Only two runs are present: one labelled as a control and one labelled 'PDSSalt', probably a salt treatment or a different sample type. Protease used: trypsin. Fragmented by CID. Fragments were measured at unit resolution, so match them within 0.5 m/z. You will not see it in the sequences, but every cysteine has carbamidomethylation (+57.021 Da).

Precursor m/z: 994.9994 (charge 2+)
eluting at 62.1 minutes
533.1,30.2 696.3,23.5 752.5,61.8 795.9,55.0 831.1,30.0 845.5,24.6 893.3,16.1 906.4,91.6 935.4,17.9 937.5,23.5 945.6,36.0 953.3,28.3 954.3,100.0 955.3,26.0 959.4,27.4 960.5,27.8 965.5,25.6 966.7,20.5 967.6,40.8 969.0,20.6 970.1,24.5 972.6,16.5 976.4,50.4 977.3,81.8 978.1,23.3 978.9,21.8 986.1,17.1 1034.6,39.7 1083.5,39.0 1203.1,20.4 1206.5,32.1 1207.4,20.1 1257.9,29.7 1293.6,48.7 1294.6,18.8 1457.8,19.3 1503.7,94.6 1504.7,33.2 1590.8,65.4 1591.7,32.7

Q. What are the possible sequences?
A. LSVVSPLSGDQPLYNEDR [very high, 99%]

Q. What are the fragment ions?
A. 1503.7: y_13; 906.4: y_7; 1590.8: y_14; 752.5: y_13++; 795.9: y_14++; 1293.6: y_11; 1034.6: y_8; 1083.5: b_11; 1504.7: y_13 isotope; 1591.7: y_14 isotope; 1206.5: y_10; 533.1: y_4; 845.5: y_15++; 696.3: y_5; 937.5: b_10-H2O; 1207.4: y_10 isotope; 1294.6: y_11 isotope; 986.1: parent-H2O++

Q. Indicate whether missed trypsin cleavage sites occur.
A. Missed cleavages: none.